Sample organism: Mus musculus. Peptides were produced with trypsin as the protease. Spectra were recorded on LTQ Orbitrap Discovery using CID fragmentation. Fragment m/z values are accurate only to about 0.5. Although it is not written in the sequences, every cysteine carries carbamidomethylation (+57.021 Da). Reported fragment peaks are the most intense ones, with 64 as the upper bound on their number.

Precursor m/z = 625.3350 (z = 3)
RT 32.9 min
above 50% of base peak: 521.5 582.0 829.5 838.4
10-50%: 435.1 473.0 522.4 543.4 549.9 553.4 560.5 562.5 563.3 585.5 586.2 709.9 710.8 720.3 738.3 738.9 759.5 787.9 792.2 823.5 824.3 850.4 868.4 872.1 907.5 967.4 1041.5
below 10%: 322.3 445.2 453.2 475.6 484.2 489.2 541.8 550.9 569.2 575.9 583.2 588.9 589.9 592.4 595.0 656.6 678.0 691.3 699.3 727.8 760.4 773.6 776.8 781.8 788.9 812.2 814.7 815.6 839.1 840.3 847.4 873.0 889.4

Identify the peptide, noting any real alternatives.
1. VVLNKADQVDTQQLM[+15.9949]R 0.99

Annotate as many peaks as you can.
m/z 435.1: y3
m/z 563.3: y4
m/z 691.3: y5
m/z 792.2: y6
m/z 907.5: y7
m/z 781.8: y13 2+
m/z 521.5: y13 3+
m/z 838.4: y14 2+
m/z 868.4: b8
m/z 967.4: b9
m/z 484.2: b9 2+
m/z 541.8: b10 2+
m/z 720.3: b13 2+
m/z 776.8: b14 2+
m/z 889.4: y7-H2O
m/z 829.5: y14-H2O 2+
m/z 592.4: b11 2+ or y15 3+
m/z 850.4: b15 2+ or b8-H2O

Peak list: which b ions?
b8, b9, b10, b13 and b14.